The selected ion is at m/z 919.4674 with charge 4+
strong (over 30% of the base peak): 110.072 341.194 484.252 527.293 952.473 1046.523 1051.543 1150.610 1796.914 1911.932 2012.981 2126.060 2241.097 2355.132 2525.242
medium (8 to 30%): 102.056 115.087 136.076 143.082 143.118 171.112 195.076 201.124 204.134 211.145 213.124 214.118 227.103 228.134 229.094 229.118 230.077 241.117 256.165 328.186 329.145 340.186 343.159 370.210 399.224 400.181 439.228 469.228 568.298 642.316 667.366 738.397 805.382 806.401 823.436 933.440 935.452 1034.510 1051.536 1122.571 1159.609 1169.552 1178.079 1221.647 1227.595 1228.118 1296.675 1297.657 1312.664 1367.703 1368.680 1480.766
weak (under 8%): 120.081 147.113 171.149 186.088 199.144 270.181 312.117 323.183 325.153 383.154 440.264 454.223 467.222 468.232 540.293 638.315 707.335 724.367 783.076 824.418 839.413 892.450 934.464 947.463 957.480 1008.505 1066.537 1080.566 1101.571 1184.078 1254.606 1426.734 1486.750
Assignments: y(1) +K 147.113 | y(2) +G 204.134 | y(3) +H 341.194 | y(4) +V 440.264 | y(5) +S 527.293 | y(6) +D 642.316 | y(7) +Y 805.382 | y(8) +Q 933.440 | y(8)++ 467.222 | y(9) +L 1046.523 | y(10) +L 1159.609 | y(11) +H 1296.675 | y(12) +A 1367.703 | y(13) +L 1480.766 | y(16) +ANM 1796.914 | y(17) +D 1911.932 | y(18) +T 2012.981 | y(19) +L 2126.060 | y(20) +D 2241.097 | y(21) +N 2355.132 | y(21)++ 1178.079 | y(22)++ +V 1227.595 | y(23) +A 2525.242 | y(24)++ +V 1312.664 | y(26)++ +EV 1426.734 | b(2) +AA 143.082 | b(3) +L 256.165 | b(4) +N 370.210 | b(5) +N 484.252 | b(7) +PE[Methyl] 724.367 | b(8) +V 823.436 | b(9) +E 952.473 | b(10) +V 1051.543 | b(11) +V 1150.610 | b(12) +A 1221.647 | y(3)-H2O 323.183 | y(17)-H2O++ 947.463 | y(21)-NH3++ 1169.552 | y(23)-NH3++ 1254.606 | b(7)-NH3 707.335 | b(8)-NH3 806.401 | b(9)-H2O 934.464 | b(9)-NH3 935.452 | b(10)-NH3 1034.510 | a(2) 115.087 | int(VA-CO) 143.118 | int(VA) 171.112 | int(VV-CO) 171.149 | int(AN) 186.088 | int(VV) 199.144 | int(VE-CO) 201.124 | int(PE[Methyl]-CO) 213.124 | int(VN) 214.118 | int(LN) 228.134 | int(NN) 229.094 | int(VE) 229.118 | int(ND) 230.077 | int(PE[Methyl]) 241.117 | int(VVA) 270.181 | int(VEV) 328.186 | int(VND) 329.145 | int(PE[Methyl]V) 340.186 | int(NDL) 343.159 | int(EVVA) 399.224 | int(AVND) 400.181 | int(LNNP) 439.228 | int(PE[Methyl]VE) 469.228 | int(PE[Methyl]VEV) 568.298 | int(PE[Methyl]VEVV) 667.366 | immonium E 102.056 | immonium H 110.072 | immonium Y 136.076
Candidates, best first:
1. AALNNPE[Methyl]VEVVAVNDLTDANMLAHLLQYDSVHGK | 90%
Modifications: methylation on E7
Formula: C160H256N44O53S
Mass error: -0.1 ppm
Matched intensity: 87%
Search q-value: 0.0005
Source protein: Glyceraldehyde-3-phosphate dehydrogenase 1 (gapA, P09124)
Residues whose order the peaks leave open: P6-E7, A19-M21

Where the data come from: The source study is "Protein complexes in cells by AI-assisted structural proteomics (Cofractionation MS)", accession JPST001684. Biological source: Bacillus subtilis subsp. subtilis str. 168. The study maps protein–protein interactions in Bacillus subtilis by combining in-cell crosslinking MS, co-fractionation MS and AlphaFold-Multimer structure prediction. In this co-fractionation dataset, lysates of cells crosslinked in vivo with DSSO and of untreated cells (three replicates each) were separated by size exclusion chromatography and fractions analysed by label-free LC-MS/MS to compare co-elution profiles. Sample details: strain: 168. Enzymatic digestion was performed using trypsin. Analysis was carried out on Q Exactive.